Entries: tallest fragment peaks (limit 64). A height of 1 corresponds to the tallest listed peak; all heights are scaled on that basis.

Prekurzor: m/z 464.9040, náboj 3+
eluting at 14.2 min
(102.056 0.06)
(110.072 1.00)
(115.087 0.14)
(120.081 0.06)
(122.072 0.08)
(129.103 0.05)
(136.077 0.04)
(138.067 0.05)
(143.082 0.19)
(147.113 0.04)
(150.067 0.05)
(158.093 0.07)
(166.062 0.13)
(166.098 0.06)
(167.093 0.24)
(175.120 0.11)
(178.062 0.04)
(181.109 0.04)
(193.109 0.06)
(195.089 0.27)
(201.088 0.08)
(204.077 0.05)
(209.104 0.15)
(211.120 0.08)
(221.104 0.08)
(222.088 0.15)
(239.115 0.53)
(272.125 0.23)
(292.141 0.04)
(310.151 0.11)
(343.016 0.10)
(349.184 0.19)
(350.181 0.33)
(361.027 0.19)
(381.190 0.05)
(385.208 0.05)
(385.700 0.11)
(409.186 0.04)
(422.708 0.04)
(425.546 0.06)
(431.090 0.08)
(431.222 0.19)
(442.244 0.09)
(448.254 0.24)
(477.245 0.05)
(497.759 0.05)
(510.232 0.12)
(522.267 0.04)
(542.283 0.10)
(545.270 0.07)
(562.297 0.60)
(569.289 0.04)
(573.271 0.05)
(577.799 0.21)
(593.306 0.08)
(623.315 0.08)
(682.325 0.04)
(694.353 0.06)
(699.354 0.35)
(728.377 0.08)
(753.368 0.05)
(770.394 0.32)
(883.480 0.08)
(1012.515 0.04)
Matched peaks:
110.072,H immonium
562.297,y5
239.115,b2
699.354,y6
350.181,y6^2+
770.394,y7
448.254,y4
272.125,internal AAE
577.799,y11^2+
431.222,y4-NH3
349.184,y3
143.082,internal AA
209.104,internal HA
115.087,internal AA-CO
510.232,b5
385.700,y7^2+
175.120,y1
310.151,b3
542.283,y10^2+
442.244,y8^2+
883.480,y8
221.104,b2-H2O
211.120,a2
623.315,b6
201.088,internal AE
158.093,y1-NH3
545.270,y5-NH3
694.353,b7
102.056,E immonium
497.759,y9-H2O^2+
385.208,internal AAEI
381.190,b4
753.368,y7-NH3
181.109,internal HA-CO
569.289,y11-NH3^2+
682.325,y6-NH3
1012.515,y9
292.141,b3-H2O
409.186,internal HAAE
Peptide call: THAAEIAHNVSSR
Probability correct: 99%
PTMs: none
Molecular formula: C57H93N21O20
Theoretical neutral mass: 1391.6906 Da
Precursor error: -0.3 ppm
Matched intensity: 75%
Backbone bonds with an ion: 10 of 12
From protein: Uncharacterized protein (FUG_LOCUS416522, A0A2H3GMH7)
Protein positions: 92-104
Protein's organism: Gibberella zeae
Order not fixed by the main ion series: T1-H2

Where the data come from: The sample was obtained from Fusarium graminearum. The sample: extract: stress granule-enriched fraction. The peptides result from digestion with trypsin. The instrument in this experiment was Q Exactive.